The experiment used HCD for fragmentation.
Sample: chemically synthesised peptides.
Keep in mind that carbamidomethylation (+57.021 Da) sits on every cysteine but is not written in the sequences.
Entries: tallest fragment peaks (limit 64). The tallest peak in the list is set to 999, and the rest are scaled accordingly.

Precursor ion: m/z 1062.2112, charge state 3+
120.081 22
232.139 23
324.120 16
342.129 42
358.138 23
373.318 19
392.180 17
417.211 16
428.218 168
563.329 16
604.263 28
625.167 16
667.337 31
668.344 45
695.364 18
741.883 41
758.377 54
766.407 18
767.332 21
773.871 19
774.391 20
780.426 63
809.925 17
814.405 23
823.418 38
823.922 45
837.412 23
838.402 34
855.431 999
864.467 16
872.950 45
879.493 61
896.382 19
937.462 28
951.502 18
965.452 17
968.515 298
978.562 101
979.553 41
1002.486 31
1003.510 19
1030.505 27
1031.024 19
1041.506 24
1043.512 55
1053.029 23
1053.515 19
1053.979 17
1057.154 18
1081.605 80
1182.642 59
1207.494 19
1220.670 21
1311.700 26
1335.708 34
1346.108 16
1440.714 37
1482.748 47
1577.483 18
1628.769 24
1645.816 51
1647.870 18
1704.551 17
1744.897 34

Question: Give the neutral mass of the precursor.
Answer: Using (m/z − 1.00728) × 3, the mass is 3183.612 Da.

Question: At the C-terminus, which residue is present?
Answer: Arginine (R)

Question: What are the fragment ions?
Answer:
232.139  y2
758.377  y7
855.431  y8
428.218  y8²⁺
968.515  y9
1081.605  y10
1182.642  y11
1311.700  y12
1440.714  y13
667.337  b6
780.426  b7
879.493  b8
978.562  b9
1220.670  b11
1335.708  b12
668.344  b12²⁺
1482.748  b13
741.883  b13²⁺
1645.816  b14
823.418  b14²⁺
1744.897  b15
872.950  b15²⁺
937.462  b16²⁺
837.412  y8-H2O
838.402  y8-NH3
951.502  y9-NH3
1628.769  b14-NH3
814.405  b14-H2O²⁺
1043.512  b18-H2O²⁺
358.138  int(NQD)
392.180  int(YVE)
120.081  immonium F
823.922  b14²⁺ 13C

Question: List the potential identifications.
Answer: {"LSISHEIVVNQDFYVEETILPPNSVEGR": "99%"}